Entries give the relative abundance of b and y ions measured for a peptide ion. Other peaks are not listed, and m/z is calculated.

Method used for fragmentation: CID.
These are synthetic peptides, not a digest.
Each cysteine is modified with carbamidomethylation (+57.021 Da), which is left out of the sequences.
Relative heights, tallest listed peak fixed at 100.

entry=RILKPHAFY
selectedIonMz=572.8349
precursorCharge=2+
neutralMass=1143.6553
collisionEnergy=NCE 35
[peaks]
  (182.081,1) y1
  (256.189,1) b4 2+
  (269.126,1) y4 2+
  (270.192,1) b2
  (329.150,4) y2
  (373.245,23) b6 2+
  (383.277,7) b3
  (400.187,8) y3
  (408.764,57) b7 2+
  (482.298,100) b8 2+
  (511.371,30) b4
  (537.246,2) y4
  (608.424,1) b5
  (634.298,17) y5
  (745.483,13) b6
  (762.393,2) y6
  (816.520,5) b7
  (875.477,1) y7
  (963.589,1) b8
  (988.561,2) y8
//

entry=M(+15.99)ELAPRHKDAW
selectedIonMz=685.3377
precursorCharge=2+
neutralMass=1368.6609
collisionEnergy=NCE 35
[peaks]
  (205.097,4) y1
  (276.134,5) y2
  (277.085,15) b2
  (390.169,33) b3
  (391.161,6) y3
  (406.712,1) y6 2+
  (426.213,2) b7 2+
  (455.238,7) y7 2+
  (461.206,10) b4
  (490.261,34) b8 2+
  (490.757,34) y8 2+
  (519.256,16) y4
  (547.299,73) y9 2+
  (547.774,73) b9 2+
  (558.259,3) b5
  (583.293,100) b10 2+
  (611.820,5) y10 2+
  (656.315,15) y5
  (714.360,9) b6
  (812.416,4) y6
  (851.419,15) b7
  (909.469,83) y7
  (979.514,9) b8
  (980.506,30) y8
  (1093.590,10) y9
  (1094.541,14) b9
  (1165.578,3) b10
  (1222.633,1) y10
//

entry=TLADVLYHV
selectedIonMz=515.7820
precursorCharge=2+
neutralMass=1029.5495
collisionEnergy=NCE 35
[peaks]
  (215.139,31) b2
  (255.145,5) y2
  (266.150,1) y4 2+
  (286.176,7) b3
  (373.198,1) y6 2+
  (401.203,7) b4
  (418.208,13) y3
  (457.243,36) b8 2+
  (465.258,3) y8 2+
  (500.271,12) b5
  (531.293,18) y4
  (613.356,6) b6
  (630.361,9) y5
  (745.388,18) y6
  (776.419,4) b7
  (816.425,100) y7
  (913.478,7) b8
  (929.509,1) y8
//

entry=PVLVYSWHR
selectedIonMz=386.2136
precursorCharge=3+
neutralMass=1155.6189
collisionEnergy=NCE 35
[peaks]
  (156.593,3) y2 2+
  (175.119,8) y1
  (197.128,22) b2
  (249.632,7) y3 2+
  (293.148,12) y4 2+
  (310.213,10) b3
  (312.178,30) y2
  (374.680,27) y5 2+
  (409.281,15) b4
  (424.214,21) y6 2+
  (480.756,100) y7 2+
  (491.761,3) b8 2+
  (498.257,23) y3
  (530.290,42) y8 2+
  (572.344,10) b5
  (585.289,21) y4
  (659.376,5) b6
  (748.353,27) y5
  (847.421,4) y6
  (960.505,1) y7
//

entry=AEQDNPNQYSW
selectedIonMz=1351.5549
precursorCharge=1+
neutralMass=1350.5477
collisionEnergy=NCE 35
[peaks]
  (444.173,1) b4
  (455.193,1) y3
  (558.215,5) b5
  (583.251,3) y4
  (655.268,3) b6
  (697.294,3) y5
  (769.311,9) b7
  (794.347,73) y6
  (897.370,39) b8
  (908.390,18) y7
  (1023.417,3) y8
  (1060.433,100) b9
  (1147.465,63) b10
  (1151.475,11) y9
  (1280.518,2) y10
//